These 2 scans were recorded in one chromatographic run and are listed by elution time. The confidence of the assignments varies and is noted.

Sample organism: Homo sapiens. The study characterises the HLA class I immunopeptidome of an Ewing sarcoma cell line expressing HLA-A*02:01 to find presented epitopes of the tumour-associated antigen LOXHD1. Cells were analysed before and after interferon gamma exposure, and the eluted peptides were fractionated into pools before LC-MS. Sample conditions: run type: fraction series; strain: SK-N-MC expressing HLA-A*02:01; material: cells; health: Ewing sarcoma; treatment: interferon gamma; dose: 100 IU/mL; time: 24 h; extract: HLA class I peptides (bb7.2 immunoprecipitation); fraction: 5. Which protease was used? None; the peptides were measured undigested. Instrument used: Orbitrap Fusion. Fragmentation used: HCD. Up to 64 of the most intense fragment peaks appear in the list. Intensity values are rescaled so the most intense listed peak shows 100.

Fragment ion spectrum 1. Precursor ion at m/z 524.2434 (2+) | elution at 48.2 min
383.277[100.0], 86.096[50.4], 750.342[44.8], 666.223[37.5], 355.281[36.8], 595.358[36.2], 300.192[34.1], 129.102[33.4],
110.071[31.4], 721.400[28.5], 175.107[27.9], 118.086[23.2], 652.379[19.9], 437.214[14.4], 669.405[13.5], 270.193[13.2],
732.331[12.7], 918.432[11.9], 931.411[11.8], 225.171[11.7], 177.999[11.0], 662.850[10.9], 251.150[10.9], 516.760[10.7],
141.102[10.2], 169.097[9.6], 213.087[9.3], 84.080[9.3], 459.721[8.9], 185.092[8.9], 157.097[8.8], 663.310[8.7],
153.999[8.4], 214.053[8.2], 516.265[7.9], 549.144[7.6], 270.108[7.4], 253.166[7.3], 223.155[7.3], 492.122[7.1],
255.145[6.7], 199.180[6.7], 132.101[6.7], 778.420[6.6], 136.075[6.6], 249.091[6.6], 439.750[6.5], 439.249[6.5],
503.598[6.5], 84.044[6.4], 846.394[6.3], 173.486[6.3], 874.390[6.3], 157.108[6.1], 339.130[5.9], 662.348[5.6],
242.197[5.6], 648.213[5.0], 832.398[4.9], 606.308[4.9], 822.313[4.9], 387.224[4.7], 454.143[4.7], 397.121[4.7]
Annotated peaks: no assignments
Shortlist: unassigned

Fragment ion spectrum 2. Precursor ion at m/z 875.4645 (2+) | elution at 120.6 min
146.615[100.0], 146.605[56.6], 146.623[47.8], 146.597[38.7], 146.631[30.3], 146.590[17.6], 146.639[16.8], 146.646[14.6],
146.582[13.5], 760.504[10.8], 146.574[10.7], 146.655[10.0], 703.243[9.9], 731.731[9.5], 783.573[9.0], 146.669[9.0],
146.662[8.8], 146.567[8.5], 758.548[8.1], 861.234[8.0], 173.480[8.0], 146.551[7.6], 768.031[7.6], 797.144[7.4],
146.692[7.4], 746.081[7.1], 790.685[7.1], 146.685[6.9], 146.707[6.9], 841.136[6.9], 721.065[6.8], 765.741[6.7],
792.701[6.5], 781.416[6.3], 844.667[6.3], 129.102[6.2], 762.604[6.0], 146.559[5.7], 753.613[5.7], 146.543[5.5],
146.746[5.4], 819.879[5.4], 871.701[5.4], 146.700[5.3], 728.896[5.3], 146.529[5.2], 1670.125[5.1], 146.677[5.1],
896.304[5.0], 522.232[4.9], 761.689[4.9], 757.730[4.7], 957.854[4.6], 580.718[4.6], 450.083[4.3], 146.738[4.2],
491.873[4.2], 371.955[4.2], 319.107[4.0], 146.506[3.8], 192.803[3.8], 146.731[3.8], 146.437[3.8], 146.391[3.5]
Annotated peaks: no assignments
Shortlist: no reliable match